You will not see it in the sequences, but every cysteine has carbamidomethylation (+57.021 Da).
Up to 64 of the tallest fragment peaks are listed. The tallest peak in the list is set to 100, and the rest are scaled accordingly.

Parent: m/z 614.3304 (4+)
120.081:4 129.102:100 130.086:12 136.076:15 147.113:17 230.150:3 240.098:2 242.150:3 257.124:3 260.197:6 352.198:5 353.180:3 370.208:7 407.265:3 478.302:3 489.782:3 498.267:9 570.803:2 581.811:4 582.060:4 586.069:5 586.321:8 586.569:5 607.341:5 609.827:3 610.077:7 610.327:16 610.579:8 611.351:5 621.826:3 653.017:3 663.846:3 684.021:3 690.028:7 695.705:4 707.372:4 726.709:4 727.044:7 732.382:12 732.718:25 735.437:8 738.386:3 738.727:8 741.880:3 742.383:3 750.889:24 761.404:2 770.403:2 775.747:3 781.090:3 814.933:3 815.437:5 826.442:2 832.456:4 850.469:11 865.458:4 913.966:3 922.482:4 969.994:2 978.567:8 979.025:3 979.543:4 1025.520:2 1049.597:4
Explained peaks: y1 +K = 147.11 | y2 +L = 260.20 | y3 +F = 407.27 | y4 +A = 478.30 | y5 +E = 607.34 | y6 +K = 735.44 | y7 +D = 850.47 | y8 +K = 978.57 | y8 2+ = 489.78 | y9 +A = 1049.60 | y12 2+ +SNY = 707.37 | y13 2+ +S = 750.89 | y14 2+ +K = 814.93 | y15 2+ +T = 865.46 | y16 2+ +N = 922.48 | y17 2+ +I = 979.03 | y17 3+ = 653.02 | y18 3+ +Q = 695.71 | y19 3+ +Q = 738.39 | y20 3+ +K = 781.09 | y20 4+ = 586.07 | b2 +[Acetyl]-AK = 242.15 | b3 +Q = 370.21 | b4 +Q = 498.27 | b5 +I = 611.35 | b7 +NT = 826.44 | b11 2+ = 621.83 | b19 3+ = 732.38 | y1-H2O = 129.10 | y1-NH3 = 130.09 | y7-H2O = 832.46 | y13-H2O 2+ = 741.88 | y16-NH3 2+ = 913.97 | b3-H2O = 352.20 | b3-NH3 = 353.18 | prec-H2O 4+ = 609.83 | prec-NH3 4+ = 610.08 | internal TK = 230.15 | internal QQ = 257.12 | imm. F = 120.08 | imm. Y = 136.08 | y20 4+ M+1 = 586.32 | y20 4+ M+2 = 586.57 | prec-NH3 4+ M+1 = 610.33 | prec-NH3 4+ M+2 = 610.58 | b19 3+ M+1 = 732.72 | y13-H2O 2+ M+1 = 742.38 | y14 2+ M+1 = 815.44
Sequence: [Acetyl]-AKQQINTKSSNYAKDKEAFLK
How sure: 99%
Could also be: nothing close
Formula: C108H176N30O35 | Share of listed intensity explained: 87% | From protein: AT-rich interactive domain-containing protein 2 isoform X1 (LOC113499900, A0A7E5W7T4) | Protein's organism: Trichoplusia ni | Residues whose order the peaks leave open: S10-N11

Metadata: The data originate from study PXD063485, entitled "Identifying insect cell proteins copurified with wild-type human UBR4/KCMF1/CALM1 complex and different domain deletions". Organism: Trichoplusia ni. The protein sample was treated with Asp-N for digestion. How were the spectra acquired? On Orbitrap Exploris 480, using HCD.